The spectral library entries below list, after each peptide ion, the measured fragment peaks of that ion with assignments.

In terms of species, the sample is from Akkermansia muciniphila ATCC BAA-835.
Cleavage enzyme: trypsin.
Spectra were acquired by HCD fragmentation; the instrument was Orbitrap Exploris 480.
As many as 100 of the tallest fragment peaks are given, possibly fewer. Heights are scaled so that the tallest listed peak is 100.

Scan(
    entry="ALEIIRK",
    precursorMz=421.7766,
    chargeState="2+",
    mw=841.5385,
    ms2={658.424: (100.0, "y5"), 157.133: (62.8, "a2"), 529.382: (32.9, "y4"), 185.128: (27.1, "b2"), 416.298: (16.7, "y3"), 386.258: (14.7, "y6++"), 320.710: (13.6, "y5-H2O++"), 401.287: 11.4, 530.315: 11.4, 129.102: (9.1, "y1-H2O"), 640.411: (7.6, "y5-H2O"), 771.512: (6.0, "y6"), 314.171: (5.9, "b3"), 215.139: (5.2, "int LE-CO"), 329.716: (5.1, "y5++"), 512.315: (4.8, "int EIIR"), 641.406: 4.8, 243.134: (4.7, "int LE"), 744.501: 4.6, 147.112: (4.4, "y1"), 102.055: (4.0, "immonium E"), 442.241: 3.9, 303.214: (3.6, "y2"), 130.086: (3.3, "y1-NH3"), 175.119: 2.9, 531.337: 2.7, 288.202: 2.6, 487.261: 2.6, 454.266: 2.2, 155.082: 2.1, 286.185: (1.7, "y2-NH3"), 399.271: (1.7, "y3-NH3"), 341.183: 1.7, 687.478: 1.7, 110.072: 1.6, 412.272: 1.5, 275.209: 1.5, 530.406: 1.5, 136.076: 1.5, 614.350: 1.4, 696.441: (1.4, "b6"), 391.243: 1.4, 265.196: (1.2, "y4++"), 527.330: 1.2, 426.277: 1.2, 323.170: 1.2, 356.209: 1.1, 427.262: 1.1, 714.454: 1.1, 197.128: 1.1, 127.087: 1.1, 157.108: 1.1, 104.053: 1.0, 383.276: (1.0, "int IIR"), 187.144: 1.0}
)
Confidence in the match: highly likely, 95%
Close rivals: ALELLRK: less likely, 5%